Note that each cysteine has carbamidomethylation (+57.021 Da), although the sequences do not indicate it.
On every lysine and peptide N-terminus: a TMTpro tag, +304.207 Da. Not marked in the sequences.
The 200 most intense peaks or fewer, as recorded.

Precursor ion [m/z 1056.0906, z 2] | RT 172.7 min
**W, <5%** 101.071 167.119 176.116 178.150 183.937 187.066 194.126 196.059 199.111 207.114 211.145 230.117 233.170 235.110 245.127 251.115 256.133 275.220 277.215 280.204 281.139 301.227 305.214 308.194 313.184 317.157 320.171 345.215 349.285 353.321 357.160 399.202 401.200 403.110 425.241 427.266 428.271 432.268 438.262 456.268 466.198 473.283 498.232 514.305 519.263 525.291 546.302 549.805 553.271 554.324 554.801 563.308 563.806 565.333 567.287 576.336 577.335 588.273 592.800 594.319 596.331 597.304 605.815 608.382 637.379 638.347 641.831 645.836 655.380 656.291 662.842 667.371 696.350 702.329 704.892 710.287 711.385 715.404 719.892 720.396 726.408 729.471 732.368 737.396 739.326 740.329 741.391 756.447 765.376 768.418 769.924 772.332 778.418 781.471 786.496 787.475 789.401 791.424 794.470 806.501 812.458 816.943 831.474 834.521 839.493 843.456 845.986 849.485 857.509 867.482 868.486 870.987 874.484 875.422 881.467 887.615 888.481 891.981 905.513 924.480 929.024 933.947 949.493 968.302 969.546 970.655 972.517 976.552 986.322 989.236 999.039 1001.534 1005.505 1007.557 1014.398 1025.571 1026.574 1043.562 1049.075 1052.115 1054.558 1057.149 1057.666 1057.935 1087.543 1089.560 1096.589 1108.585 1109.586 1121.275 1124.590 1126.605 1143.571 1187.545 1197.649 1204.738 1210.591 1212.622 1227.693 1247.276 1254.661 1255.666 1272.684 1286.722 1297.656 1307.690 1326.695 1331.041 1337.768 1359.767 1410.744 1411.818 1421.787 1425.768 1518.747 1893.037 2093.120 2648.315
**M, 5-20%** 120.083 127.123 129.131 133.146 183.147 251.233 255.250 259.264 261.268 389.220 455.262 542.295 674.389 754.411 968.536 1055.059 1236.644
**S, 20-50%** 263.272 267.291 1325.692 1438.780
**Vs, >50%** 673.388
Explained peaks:
101.071,immonium Q
120.083,immonium F
127.123,reporter ion
129.131,reporter ion
133.146,reporter ion
183.147,LP-CO internal
211.145,LP internal
305.214,whole tag
308.194,LPP internal
313.184,QAL internal
455.262,PPLF internal
456.268,PPLF internal iso1
542.295,PPLFS internal
576.336,y5
596.331,b2
655.380,y6-H2O
667.371,b3
673.388,y6
674.389,y6 iso1
726.408,a4
754.411,b4
839.493,y8-H2O
849.485,b5-H2O
857.509,y8
867.482,b5
868.486,b5 iso1
968.536,b6
969.546,b6 iso1
1007.557,b7-H2O
1025.571,b7
1026.574,b7 iso1
1108.585,b8-H2O
1109.586,b8-NH3
1126.605,b8
1236.644,b9-H2O
1254.661,b9
1255.666,b9 iso1
1307.690,b10-H2O
1325.692,b10
1326.695,b10 iso1
1438.780,b11
1893.037,b15
Top candidate: QYASLTGTQALPPLFSL
Reliability: 0.99
Mods: only the fixed ones | Formula: C92[13C]7H156N20[15N]2O28 | Precursor mass error: +1.5 ppm | Share of listed intensity explained: 55% | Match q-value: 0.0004 | Specificity: one end was not made by the enzyme

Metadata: Taxonomy: Cricetulus griseus. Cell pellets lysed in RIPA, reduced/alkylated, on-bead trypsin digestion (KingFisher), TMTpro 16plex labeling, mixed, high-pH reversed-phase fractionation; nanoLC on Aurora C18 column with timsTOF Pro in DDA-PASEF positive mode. Sample conditions: run type: fraction series; strain: CHO-K1 GS; material: cells; extract: tryptic peptides, high pH reversed-phase fraction; fraction: fraction 4. Protein cleavage by trypsin. Acquisition was done on timsTOF Pro.